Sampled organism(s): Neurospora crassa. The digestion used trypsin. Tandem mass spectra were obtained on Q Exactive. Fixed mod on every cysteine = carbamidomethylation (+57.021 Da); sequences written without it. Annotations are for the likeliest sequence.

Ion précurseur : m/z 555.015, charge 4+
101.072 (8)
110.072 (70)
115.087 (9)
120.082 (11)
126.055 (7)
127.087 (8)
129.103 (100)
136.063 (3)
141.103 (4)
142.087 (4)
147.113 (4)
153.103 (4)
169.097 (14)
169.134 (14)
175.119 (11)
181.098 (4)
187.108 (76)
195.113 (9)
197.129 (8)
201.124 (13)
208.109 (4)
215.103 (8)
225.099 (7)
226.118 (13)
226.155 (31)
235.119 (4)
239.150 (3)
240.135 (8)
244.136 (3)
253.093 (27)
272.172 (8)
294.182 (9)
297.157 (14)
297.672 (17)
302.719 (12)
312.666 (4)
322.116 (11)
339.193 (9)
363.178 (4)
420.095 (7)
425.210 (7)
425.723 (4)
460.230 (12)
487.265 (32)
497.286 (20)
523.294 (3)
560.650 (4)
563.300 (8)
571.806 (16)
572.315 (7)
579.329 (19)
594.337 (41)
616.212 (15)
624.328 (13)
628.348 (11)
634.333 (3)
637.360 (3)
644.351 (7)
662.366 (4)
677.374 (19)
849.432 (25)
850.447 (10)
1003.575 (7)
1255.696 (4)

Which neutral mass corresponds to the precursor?
2216.031 Da, from (m/z − 1.00728) × 4.

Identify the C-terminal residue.
The residue is arginine (R).

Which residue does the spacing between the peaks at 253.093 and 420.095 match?
Observed 167.002, residue mass 166.998, matched to serine (S) with phosphorylation.

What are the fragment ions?
- immonium H, 110.072
- y4, 487.265
- b2, 253.093
- y7, 849.432
- y10++, 571.806
- b5, 616.212
- y5, 624.328
- internal-PPHQ, 460.230
- y1, 175.119
- b3-H3PO4, 322.116
- internal-PVP, 294.182
- y10-NH3++, 563.300
- immonium Q, 101.072
- b3, 420.095
- a2, 225.099
- b8-H3PO4++, 425.210
- y5++, 312.666
- internal-PHQ, 363.178
- y4++, 244.136

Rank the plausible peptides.
- DHS(ph)PVPPHQPPVPQHPQSR, almost certain